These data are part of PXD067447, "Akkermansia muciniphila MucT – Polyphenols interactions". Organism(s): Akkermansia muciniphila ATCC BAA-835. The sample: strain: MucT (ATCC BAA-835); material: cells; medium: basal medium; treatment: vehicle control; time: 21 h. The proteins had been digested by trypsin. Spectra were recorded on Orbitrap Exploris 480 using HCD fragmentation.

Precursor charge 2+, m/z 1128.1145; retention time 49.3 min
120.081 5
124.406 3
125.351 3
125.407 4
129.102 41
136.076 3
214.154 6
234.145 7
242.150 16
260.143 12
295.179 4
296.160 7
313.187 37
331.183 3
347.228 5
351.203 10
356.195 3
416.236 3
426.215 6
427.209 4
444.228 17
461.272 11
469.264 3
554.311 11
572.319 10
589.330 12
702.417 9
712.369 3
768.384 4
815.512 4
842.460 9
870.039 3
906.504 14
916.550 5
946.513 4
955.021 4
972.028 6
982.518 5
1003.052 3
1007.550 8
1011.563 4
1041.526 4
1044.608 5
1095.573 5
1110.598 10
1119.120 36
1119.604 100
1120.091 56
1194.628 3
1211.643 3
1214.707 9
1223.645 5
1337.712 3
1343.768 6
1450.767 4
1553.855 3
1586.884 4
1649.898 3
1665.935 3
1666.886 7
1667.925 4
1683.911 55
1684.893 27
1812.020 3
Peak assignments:
y2	234.145
y3	347.228
y4	461.272
y5	589.330
y6	702.417
y7	815.512
y8	916.550
y9	1044.608
y11	1214.707
y12	1343.768
y14	1586.884
y15	1683.911
y15^2+	842.460
y16	1812.020
y16^2+	906.504
y17^2+	972.028
y18^2+	1007.550
b2	242.150
b3	313.187
b4	444.228
b5	572.319
b9	1041.526
b11	1211.643
b15	1666.886
b17^2+	955.021
b18^2+	1011.563
y1-H2O	129.102
b3-H2O	295.179
b3-NH3	296.160
b4-H2O	426.215
b4-NH3	427.209
b5-H2O	554.311
b13-NH3^2+	712.369
b15-NH3	1649.898
b18-NH3^2+	1003.052
a2	214.154
a4	416.236
precursor-H2O^2+	1119.120
precursor-NH3^2+	1119.604
internal MK	260.143
internal AMK	331.183
internal LQN	356.195
Suggested sequence: QLAMKPGWEGLQTLLQNISK, firm, 99%
Formula: C101H167N27O29S
Mass error: +0.0 ppm
Explained intensity: 75%
Protein's organism: Akkermansia muciniphila
Order not shown by the fragments: Q1-L2, G7-W8, G10-L11, S19-K20